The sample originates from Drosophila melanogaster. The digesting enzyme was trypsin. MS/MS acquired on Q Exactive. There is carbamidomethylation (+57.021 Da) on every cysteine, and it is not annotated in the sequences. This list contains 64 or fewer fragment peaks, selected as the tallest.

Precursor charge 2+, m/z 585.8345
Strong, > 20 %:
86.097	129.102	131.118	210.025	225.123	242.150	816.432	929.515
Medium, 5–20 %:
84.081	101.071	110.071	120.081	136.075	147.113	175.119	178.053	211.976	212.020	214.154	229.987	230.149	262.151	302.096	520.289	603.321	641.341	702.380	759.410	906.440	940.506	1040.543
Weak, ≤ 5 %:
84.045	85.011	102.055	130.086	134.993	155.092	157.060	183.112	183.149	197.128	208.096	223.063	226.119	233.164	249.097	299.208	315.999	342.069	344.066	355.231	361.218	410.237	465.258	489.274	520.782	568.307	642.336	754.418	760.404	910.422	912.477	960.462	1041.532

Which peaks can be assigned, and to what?
175.119 y1
262.151 y2
361.218 y3
489.274 y4
603.321 y5
702.380 y6
759.410 y7
816.432 y8
929.515 y9
465.258 y9^2
242.150 b2
355.231 b3
912.477 y9-NH3
1040.543 y10-NH3
520.289 y10-H2O^2
520.782 y10-NH3^2
225.123 b2-NH3
214.154 a2
84.045 Imm-Q-NH3
86.097 Imm-L/I
101.071 Imm-Q

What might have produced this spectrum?
LQLGGVNQVSR
Probability: 0.99

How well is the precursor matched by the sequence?
Theoretical m/z = 585.8331, thus error = +2.4 ppm.